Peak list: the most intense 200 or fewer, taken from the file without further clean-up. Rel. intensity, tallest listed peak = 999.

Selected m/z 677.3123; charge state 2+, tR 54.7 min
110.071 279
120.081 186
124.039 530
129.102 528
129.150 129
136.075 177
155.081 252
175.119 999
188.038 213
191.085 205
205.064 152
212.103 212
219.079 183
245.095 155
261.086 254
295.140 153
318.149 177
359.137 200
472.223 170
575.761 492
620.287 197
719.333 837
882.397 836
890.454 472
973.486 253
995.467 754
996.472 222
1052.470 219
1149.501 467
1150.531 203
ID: NPM(+15.99)LYGASEAER
Confidence: secure, 99%
Molecular formula: C56H88N16O21S
Precursor mass error: +5.2 ppm
Intensity explained: 39%
Bonds covered: 6 of 11
Stretches of unproven order: G6-E11
Peak annotations: 175.119 y1, 719.333 y7, 882.397 y8, 620.287 y11(2+), 212.103 b2, 359.137 b3, 472.223 b4, 295.140 b3-CH4SO, 245.095 int PM(+15.99), 136.075 immonium Y

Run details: Recorded for this sample: organism: marine phytoplankton community (marine metagenome); material: seawater particulate biomass on GFF filter; setting: coastal Antarctic surface ocean, shipboard incubation. Enzyme used for proteolysis: trypsin. Data acquired on Orbitrap Fusion.